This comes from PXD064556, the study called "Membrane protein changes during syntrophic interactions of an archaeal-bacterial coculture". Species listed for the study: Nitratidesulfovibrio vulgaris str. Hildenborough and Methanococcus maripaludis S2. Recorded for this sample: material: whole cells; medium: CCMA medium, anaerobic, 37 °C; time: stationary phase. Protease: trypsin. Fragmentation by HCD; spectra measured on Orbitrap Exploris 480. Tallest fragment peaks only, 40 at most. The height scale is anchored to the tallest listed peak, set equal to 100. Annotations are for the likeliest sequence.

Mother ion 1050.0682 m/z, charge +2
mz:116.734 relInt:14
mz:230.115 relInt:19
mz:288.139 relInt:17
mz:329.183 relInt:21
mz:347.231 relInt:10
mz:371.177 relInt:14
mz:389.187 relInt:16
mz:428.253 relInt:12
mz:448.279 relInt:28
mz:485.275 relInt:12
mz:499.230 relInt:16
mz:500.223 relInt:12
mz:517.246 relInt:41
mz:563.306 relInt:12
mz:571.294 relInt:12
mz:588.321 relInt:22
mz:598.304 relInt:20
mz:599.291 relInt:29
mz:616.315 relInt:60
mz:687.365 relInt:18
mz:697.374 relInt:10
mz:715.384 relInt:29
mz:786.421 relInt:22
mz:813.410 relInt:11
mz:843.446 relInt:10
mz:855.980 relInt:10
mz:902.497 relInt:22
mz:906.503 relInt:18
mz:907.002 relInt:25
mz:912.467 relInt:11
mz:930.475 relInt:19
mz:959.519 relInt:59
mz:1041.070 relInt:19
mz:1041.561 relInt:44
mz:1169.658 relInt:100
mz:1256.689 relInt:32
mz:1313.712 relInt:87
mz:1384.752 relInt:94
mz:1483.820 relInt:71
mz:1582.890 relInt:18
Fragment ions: 347.231 y3, 448.279 y4, 563.306 y5, 902.497 y8, 959.519 y9, 1169.658 y11, 1256.689 y12, 1313.712 y13, 1384.752 y14, 1483.820 y15, 1582.890 y16, 855.980 y17(2+), 906.503 y18(2+), 288.139 b3, 389.187 b4, 517.246 b5, 616.315 b6, 715.384 b7, 786.421 b8, 843.446 b9, 930.475 b10, 371.177 b4-H2O, 500.223 b5-NH3, 598.304 b6-H2O, 599.291 b6-NH3, 697.374 b7-H2O, 912.467 b10-H2O, 588.321 a6, 1041.070 p-H2O(2+), 1041.561 p-NH3(2+), 230.115 int. TQ, 329.183 int. VTQ, 428.253 int. VTQV, 907.002 y18(2+) iso1
Rank 1: MGVTQVVAGSPIGPNKDTSIK
ID confidence: 99%
Other possibilities: -
Calculated mass: 2098.1092 Da; Mass error: +6.0 ppm; Intensity explained: 93%; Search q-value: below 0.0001; Precursor neutral mass: 2098.122 Da; Order not fixed by the main ion series: M1-V3, P11-I12, P14-K16, S19-K21